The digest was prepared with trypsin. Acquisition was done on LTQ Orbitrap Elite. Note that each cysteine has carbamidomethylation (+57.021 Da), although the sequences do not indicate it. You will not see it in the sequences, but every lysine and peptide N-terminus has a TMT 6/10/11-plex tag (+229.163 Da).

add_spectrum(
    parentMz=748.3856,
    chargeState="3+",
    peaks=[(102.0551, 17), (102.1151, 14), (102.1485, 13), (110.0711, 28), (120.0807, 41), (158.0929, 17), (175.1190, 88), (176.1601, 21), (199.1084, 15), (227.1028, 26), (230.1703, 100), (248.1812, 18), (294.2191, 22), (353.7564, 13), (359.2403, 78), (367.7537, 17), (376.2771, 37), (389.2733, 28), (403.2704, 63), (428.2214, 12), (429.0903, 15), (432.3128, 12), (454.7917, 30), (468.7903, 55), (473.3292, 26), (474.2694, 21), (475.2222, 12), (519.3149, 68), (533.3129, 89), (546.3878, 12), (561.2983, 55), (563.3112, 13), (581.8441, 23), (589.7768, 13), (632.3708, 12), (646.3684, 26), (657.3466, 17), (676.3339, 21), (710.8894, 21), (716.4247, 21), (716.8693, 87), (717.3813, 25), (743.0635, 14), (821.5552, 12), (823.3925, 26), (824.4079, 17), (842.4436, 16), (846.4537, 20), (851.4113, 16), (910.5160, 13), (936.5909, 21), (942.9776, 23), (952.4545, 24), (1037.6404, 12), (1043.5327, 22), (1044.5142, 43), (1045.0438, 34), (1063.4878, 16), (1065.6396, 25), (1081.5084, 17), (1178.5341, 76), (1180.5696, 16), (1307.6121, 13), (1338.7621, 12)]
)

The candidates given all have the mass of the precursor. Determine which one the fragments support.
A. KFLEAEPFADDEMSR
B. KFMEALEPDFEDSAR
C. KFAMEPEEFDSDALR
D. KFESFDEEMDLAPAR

Best fit: C
For the b and y ions, the match counts are 3 for A, 6 for B, 18 for C and 3 for D.

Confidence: very high, 99%
Assignments: [(175.1190, "y1"), (359.2403, "y3"), (474.2694, "y4"), (561.2983, "y5"), (676.3339, "y6"), (823.3925, "y7"), (952.4545, "y8"), (1178.5341, "y10"), (589.7768, "y10²⁺"), (294.2191, "b1²⁺"), (367.7537, "b2²⁺"), (403.2704, "b3²⁺"), (936.5909, "b4"), (468.7903, "b4²⁺"), (533.3129, "b5²⁺"), (581.8441, "b6²⁺"), (646.3684, "b7²⁺"), (710.8894, "b8²⁺"), (158.0929, "y1-NH3"), (1063.4878, "y9-H2O"), (199.1084, "int. EP-CO"), (227.1028, "int. EP"), (102.0551, "immonium E"), (120.0807, "immonium F"), (230.1703, "cleaved tag")]